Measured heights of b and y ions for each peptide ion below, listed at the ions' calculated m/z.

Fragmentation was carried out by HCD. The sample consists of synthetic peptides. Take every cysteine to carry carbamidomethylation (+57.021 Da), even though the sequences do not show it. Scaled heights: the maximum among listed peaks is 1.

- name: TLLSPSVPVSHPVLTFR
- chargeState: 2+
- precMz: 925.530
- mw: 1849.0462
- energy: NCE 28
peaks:
175.119[0.104] y1
215.139[0.288] b2
328.223[0.094] b3
415.255[0.189] b4
576.830[0.176] y10 2+
626.364[0.029] y11 2+
698.408[0.096] b7
718.406[0.649] y13 2+
732.440[0.139] y6
761.922[0.263] y14 2+
818.464[0.332] y15 2+
869.499[0.088] y7
956.531[0.085] y8
1055.600[0.032] y9
1118.620[0.032] b11
1152.652[1.000] y10
1251.721[0.031] y11
1338.753[0.032] y12
1435.806[0.382] y13
1522.838[0.069] y14

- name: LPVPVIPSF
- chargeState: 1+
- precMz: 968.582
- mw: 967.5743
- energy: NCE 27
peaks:
211.144[0.067] b2
253.118[0.007] y2
310.213[0.503] b3
350.171[0.473] y3
407.265[0.073] b4
463.255[0.118] y4
506.334[0.439] b5
619.418[1.000] b6
659.376[0.496] y6
716.471[0.014] b7
758.445[0.029] y7
803.503[0.019] b8
855.497[0.019] y8

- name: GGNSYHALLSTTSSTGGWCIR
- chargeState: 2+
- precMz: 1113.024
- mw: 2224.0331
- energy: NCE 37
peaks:
175.119[0.174] y1
316.125[0.094] b4
616.247[0.538] b6
687.284[0.732] b7
800.369[0.464] b8
913.453[0.091] b9
1124.515[0.299] y10
1225.563[0.326] y11
1312.595[1.000] y12
1425.679[0.620] y13
1538.763[0.400] y14
1609.800[0.485] y15
1746.859[0.121] y16

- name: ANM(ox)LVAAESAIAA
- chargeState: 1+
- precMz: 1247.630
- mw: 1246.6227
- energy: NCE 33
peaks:
186.087[0.079] b2
333.123[1.000] b3
446.207[0.905] b4
545.275[0.852] b5
616.312[0.631] b6
687.349[0.454] b7
816.392[0.341] b8
903.424[0.163] b9
974.461[0.160] b10
1087.545[0.061] b11

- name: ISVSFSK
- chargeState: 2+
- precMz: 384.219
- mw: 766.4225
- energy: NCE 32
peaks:
147.113[0.143] y1
201.123[0.147] b2
234.145[0.344] y2
327.676[0.019] y6 2+
381.213[0.189] y3
468.245[0.433] y4
567.314[0.335] y5
654.346[1.000] y6

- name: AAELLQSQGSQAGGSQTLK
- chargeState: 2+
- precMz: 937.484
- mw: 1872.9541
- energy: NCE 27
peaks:
143.081[0.162] b2
147.113[0.115] y1
260.197[0.095] y2
272.124[0.534] b3
361.245[0.142] y3
385.208[0.727] b4
489.303[0.077] y4
498.292[0.408] b5
576.335[0.097] y5
626.351[0.239] b6
633.357[0.120] y6
688.842[0.092] y14 2+
690.378[0.467] y7
713.383[0.122] b7
745.384[0.091] y15 2+
761.415[0.334] y8
801.926[0.044] y16 2+
841.441[0.090] b8
889.474[0.160] y9
898.463[0.050] b9
976.506[0.186] y10
1033.527[0.860] y11
1161.586[0.280] y12
1184.591[0.079] b12
1248.618[1.000] y13
1376.676[0.578] y14
1489.760[0.275] y15

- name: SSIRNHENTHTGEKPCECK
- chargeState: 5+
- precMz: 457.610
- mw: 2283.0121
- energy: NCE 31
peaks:
147.113[0.180] y1
175.071[0.311] b2
307.143[0.514] y2
336.481[0.029] y8 3+
347.138[0.583] y5 2+
348.183[0.207] b6 2+
370.164[0.085] y9 3+
392.855[0.098] b10 3+
411.186[0.177] y6 2+
412.704[0.232] b7 2+
415.850[0.070] y10 3+
426.538[0.070] b11 3+
436.186[0.127] y3
444.257[0.078] b4
449.532[0.051] y11 3+
469.726[0.299] b8 2+
475.707[0.062] y7 2+
487.547[0.099] y12 3+
488.559[0.085] b13 3+
504.218[0.692] y8 2+
520.249[0.308] b9 2+
530.561[0.154] y13 3+
554.742[1.000] y9 2+
558.299[0.241] b5
576.247[0.087] y14 3+
588.779[0.135] b10 2+
596.217[0.221] y4
614.262[0.131] y15 3+
623.271[0.160] y10 2+
639.303[0.060] b11 2+
659.966[0.071] b17 3+
673.795[0.073] y11 2+
693.269[0.992] y5
730.816[0.099] y12 2+
732.335[0.100] b13 2+
821.364[0.074] y6
1007.428[0.048] y8

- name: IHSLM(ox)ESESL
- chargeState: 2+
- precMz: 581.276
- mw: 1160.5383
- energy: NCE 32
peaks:
110.071[0.064] imm H
132.102[0.825] y1
219.134[1.000] y2
251.150[0.350] b2
299.655[0.062] b5 2+
338.182[0.223] b3
364.176[0.059] b6 2+
407.692[0.054] b7 2+
451.266[0.146] b4
515.729[0.021] b9 2+
564.251[0.039] y5
598.302[0.253] b5
727.344[0.342] b6
814.376[0.191] b7
943.419[0.210] b8
1030.451[0.079] b9

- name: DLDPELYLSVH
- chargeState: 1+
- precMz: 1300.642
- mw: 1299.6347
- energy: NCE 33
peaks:
156.077[1.000] y1
229.118[0.062] b2
255.145[0.287] y2
342.177[0.611] y3
344.145[0.202] b3
441.198[0.091] b4
455.261[0.438] y4
570.241[0.504] b5
618.325[0.338] y5
683.325[0.785] b6
846.388[0.866] b7
860.451[0.010] y7
957.504[0.520] y8
959.472[0.242] b8
1046.504[0.084] b9
1072.531[0.023] y9
1145.573[0.014] b10

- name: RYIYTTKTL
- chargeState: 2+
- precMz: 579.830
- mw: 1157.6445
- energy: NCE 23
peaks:
132.102[0.033] y1
233.150[0.136] y2
320.172[0.002] b2
361.245[0.026] y3
433.256[0.019] b3
462.292[0.010] y4
463.758[0.035] b7 2+
514.282[1.000] b8 2+
563.340[0.008] y5
596.319[0.029] b4
697.367[0.055] b5
726.403[0.005] y6
798.414[0.151] b6
926.509[0.179] b7
1027.557[0.046] b8

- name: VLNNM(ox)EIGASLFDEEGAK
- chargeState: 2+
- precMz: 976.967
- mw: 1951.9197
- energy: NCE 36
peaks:
147.113[0.188] y1
213.160[0.260] b2
218.150[0.099] y2
275.171[0.431] y3
327.203[0.125] b3
404.214[0.471] y4
441.246[0.069] b4
533.257[0.547] y5
588.281[0.063] b5
648.284[0.493] y6
717.324[0.027] b6
795.352[0.406] y7
908.436[0.191] y8
995.468[0.383] y9
1066.505[0.163] y10
1123.527[1.000] y11
1236.611[0.250] y12
1365.653[0.100] y13

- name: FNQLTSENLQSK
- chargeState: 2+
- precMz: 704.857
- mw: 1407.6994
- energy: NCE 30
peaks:
147.113[0.251] y1
234.145[0.206] y2
262.119[0.377] b2
362.203[0.144] y3
390.177[0.498] b3
475.287[0.122] y4
503.261[0.084] b4
574.301[0.065] y10 2+
589.330[0.151] y5
604.309[0.047] b5
718.373[0.143] y6
805.405[0.438] y7
906.453[1.000] y8
1019.537[0.429] y9
1147.595[0.141] y10

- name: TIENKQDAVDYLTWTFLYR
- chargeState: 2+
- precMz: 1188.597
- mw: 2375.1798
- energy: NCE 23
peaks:
175.119[0.363] y1
451.266[0.142] y3
586.320[0.427] b5
598.335[0.121] y4
699.382[0.385] y5
714.378[0.328] b6
829.405[0.647] b7
885.462[0.161] y6
900.442[0.304] b8
959.989[0.134] y15 2+
986.509[0.393] y7
999.511[0.693] b9
1017.010[0.567] y16 2+
1081.531[0.794] y17 2+
1099.594[0.189] y8
1114.537[0.809] b10
1262.657[1.000] y9
1277.601[0.162] b11
1377.684[0.491] y10
1476.752[0.121] y11
1547.789[0.175] y12